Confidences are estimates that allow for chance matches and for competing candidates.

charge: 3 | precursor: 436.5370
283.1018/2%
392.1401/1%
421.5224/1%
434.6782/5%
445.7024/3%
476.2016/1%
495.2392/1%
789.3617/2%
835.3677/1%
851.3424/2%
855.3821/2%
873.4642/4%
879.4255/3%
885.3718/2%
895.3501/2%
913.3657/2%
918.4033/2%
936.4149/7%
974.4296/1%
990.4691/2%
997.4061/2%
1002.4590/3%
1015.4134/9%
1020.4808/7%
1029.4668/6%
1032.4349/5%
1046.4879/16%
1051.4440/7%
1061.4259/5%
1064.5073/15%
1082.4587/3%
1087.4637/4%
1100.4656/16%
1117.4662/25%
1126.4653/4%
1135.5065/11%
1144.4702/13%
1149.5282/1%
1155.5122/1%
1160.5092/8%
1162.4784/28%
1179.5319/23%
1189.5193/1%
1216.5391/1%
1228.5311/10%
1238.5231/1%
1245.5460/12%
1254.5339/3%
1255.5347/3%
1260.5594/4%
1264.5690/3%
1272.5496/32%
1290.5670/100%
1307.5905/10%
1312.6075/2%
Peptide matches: none found

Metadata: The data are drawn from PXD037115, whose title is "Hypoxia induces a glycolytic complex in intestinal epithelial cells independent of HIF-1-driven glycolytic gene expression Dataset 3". Organism of origin: Homo sapiens. Conditions of this sample: strain: Caco-2; material: cells. The peptides result from digestion with trypsin. The mass spectrometer used for acquisition was Q Exactive. Peaks come from MaxQuant's processed lists, in which most multiply charged fragments are given as 1+.